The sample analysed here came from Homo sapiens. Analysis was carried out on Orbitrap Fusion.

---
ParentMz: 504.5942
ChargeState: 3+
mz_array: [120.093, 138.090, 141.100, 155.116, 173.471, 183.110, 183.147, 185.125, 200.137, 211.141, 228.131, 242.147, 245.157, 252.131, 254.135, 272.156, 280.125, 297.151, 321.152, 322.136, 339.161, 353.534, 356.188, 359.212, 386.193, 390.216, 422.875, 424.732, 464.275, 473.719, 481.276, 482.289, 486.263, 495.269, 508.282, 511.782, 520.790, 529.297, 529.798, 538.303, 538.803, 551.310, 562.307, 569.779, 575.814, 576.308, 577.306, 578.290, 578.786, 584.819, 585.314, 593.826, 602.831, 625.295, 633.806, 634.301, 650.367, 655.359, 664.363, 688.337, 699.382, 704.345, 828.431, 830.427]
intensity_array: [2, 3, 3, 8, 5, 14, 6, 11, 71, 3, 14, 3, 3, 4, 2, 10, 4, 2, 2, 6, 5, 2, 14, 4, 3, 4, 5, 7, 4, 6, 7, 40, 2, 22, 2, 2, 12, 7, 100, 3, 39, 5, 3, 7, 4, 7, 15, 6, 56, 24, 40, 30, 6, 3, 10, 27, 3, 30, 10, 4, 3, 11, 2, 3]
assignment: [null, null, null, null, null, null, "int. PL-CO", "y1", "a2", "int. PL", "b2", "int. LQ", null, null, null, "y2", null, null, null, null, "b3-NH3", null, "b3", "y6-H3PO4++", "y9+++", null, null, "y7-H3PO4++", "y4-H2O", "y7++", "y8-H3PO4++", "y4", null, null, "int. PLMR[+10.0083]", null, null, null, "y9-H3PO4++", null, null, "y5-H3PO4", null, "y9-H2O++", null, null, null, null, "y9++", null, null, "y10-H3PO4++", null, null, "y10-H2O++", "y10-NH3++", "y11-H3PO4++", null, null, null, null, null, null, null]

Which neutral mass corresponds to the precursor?
Take the m/z, subtract 1.00728, multiply what remains by 3, and you get 1510.761 Da.

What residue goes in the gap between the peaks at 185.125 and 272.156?
The observed gap, 87.031, agrees with the residue mass of serine (S), 87.032.

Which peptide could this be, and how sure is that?
NLQPLMR[+10.0083]S[+79.9663]PISR[+10.0083]
Estimated confidence: very strong